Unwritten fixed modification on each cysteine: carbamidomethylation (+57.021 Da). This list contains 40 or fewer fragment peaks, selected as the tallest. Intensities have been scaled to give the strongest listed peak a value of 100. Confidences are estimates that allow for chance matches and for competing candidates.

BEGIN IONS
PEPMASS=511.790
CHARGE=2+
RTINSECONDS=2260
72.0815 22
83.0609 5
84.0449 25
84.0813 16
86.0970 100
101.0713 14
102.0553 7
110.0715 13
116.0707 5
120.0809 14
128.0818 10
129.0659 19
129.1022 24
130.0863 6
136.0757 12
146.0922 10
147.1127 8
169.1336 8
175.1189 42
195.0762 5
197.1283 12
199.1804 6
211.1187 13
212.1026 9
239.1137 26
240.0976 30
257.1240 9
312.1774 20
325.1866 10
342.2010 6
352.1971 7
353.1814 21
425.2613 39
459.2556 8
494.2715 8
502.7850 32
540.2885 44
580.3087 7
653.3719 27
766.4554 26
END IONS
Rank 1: QQLLDIHR (secure, 99%)
PTMs: none
Chemical formula: C44H75N15O13
Theoretical neutral mass: 1021.5669 Da
Explained intensity: 67%
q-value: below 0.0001
Measured neutral mass: 1021.565 Da
Order not fixed by the main ion series: none
Peak annotations: 86.0970 = imm(L/I); 540.2885 = y4; 175.1189 = y1; 425.2613 = y3; 502.7850 = p-H2O++; 240.0976 = b2-NH3; 653.3719 = y5; 766.4554 = y6; 239.1137 = b2-H2O; 84.0449 = imm(Q-NH3); 353.1814 = b3-NH3; 312.1774 = y2; 101.0713 = a1; 110.0715 = imm(H); 257.1240 = b2; 352.1971 = b3-H2O; 580.3087 = b5-H2O; 342.2010 = int. LLD

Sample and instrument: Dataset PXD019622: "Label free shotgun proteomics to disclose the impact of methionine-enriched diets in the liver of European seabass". Taxonomy: Dicentrarchus labrax. Sample conditions: material: liver; time: 85 days of feeding. The enzyme used for digestion was trypsin. The instrument was Q Exactive.